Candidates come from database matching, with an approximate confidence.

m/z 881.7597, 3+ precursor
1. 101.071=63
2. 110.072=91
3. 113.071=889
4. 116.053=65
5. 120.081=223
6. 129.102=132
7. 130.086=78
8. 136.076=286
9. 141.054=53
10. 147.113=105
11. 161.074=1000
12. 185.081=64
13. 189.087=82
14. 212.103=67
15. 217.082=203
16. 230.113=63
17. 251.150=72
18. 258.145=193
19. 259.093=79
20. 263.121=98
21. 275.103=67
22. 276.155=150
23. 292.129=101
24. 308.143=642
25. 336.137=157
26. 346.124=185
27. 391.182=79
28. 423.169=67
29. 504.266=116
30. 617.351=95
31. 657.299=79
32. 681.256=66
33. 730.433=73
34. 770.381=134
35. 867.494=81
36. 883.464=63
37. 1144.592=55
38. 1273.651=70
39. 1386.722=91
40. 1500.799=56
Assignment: [+57.0215]-MFSEEYQTALLENYHLILDEK (likely) or M[+57.0215]FSEEYQTALLENYHLILDEK (unlikely)
The peaks do not settle the modification site.
Measured neutral mass: 2642.257 Da
Annotated peaks, taking the likeliest candidate:
m/z 101.071: imm(Q)
m/z 110.072: imm(H)
m/z 120.081: imm(F)
m/z 129.102: y1-H2O
m/z 130.086: y1-NH3
m/z 136.076: imm(Y)
m/z 147.113: y1
m/z 161.074: a1
m/z 189.087: int. SE-CO
m/z 212.103: int. QT-H2O
m/z 217.082: int. SE
m/z 230.113: int. QT
m/z 251.150: int. HL
m/z 258.145: y2-H2O
m/z 259.093: int. EE
m/z 276.155: y2
m/z 292.129: int. YQ
m/z 308.143: a2
m/z 336.137: b2
m/z 346.124: int. SEE
m/z 391.182: y3
m/z 423.169: b3
m/z 504.266: y4
m/z 617.351: y5
m/z 681.256: b5
m/z 730.433: y6
m/z 867.494: y7
m/z 1144.592: y9
m/z 1273.651: y10
m/z 1386.722: y11

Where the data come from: Taxonomy: Rattus norvegicus. Experimental condition: method: nanoLC-MS/MS, data-dependent acquisition, label-free. Digestion of the proteins employed trypsin.